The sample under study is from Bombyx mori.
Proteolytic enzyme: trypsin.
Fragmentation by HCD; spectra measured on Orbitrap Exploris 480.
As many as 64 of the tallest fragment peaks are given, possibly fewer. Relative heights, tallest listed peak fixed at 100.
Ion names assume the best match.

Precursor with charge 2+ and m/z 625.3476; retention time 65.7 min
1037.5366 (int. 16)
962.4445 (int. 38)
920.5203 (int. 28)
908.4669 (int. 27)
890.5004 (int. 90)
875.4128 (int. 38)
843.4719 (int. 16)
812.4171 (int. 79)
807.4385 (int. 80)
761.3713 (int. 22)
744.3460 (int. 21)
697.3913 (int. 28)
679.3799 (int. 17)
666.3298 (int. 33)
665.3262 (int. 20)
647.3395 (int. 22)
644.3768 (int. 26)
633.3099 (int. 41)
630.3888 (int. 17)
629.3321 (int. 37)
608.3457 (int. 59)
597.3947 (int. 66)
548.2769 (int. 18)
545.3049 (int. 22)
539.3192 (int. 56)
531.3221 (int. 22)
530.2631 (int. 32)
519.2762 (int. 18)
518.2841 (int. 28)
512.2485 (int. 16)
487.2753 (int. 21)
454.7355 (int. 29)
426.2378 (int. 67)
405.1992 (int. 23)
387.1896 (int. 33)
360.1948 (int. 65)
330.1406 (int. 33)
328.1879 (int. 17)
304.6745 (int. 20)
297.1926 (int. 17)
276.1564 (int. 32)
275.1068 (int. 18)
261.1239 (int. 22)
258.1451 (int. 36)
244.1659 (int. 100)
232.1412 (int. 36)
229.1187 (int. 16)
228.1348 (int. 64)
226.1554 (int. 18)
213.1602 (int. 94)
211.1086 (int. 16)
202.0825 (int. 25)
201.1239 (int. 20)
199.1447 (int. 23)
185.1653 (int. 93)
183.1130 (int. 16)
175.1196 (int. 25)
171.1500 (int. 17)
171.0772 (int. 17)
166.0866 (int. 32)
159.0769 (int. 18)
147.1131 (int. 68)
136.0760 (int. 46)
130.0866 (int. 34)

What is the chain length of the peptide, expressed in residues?
Length: 11 residues.

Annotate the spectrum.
{"y1 +K": 147.1131, "y2 +P": 244.1659, "y6": 630.3888, "y8 +PY": 890.5004, "y9 +M[Oxidation]": 1037.5366, "y9++": 519.2762, "b2 +LV": 213.1602, "b3 +M[Oxidation]": 360.1948, "y1-NH3": 130.0866, "y2-H2O": 226.1554, "y9-CH4SO++": 487.2753, "a2": 185.1653, "int PYVST": 548.2769, "int PYVSTV": 647.3395, "imm Y": 136.0760}

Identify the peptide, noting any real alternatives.
LVM[Oxidation]PYVSTVPK
Conf.: 99%
Could also be: none

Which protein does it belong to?
Integrin beta (100313947, D1MBK3), residues 220 to 230.

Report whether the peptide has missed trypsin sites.
Count: 0.